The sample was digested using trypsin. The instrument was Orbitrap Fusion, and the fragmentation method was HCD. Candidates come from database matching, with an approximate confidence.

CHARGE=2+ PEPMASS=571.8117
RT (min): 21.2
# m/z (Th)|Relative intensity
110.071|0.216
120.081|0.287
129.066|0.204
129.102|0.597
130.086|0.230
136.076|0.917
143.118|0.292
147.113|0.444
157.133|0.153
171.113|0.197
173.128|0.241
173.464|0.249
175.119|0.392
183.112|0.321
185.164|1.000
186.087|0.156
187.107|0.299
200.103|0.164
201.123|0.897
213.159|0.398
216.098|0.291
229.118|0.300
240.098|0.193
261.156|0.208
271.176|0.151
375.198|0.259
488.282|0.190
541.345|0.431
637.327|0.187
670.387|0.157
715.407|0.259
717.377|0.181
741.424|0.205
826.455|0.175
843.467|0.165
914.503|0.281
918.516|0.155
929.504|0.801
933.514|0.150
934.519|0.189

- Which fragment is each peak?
  147.11 y1 +K | 261.16 y2 +N | 375.20 y3 +N | 488.28 y4 +L | 715.41 y6 +NL | 843.47 y7 +Q | 914.50 y8 +A | 229.12 b2 +EV | 129.10 y1-H2O | 130.09 y1-NH3 | 637.33 b6-H2O | 201.12 a2

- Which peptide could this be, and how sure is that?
  #1 EVAQNLLNNK, probability 99%

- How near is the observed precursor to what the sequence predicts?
  Compared with the calculated m/z (571.8118), the error amounts to -0.3 ppm.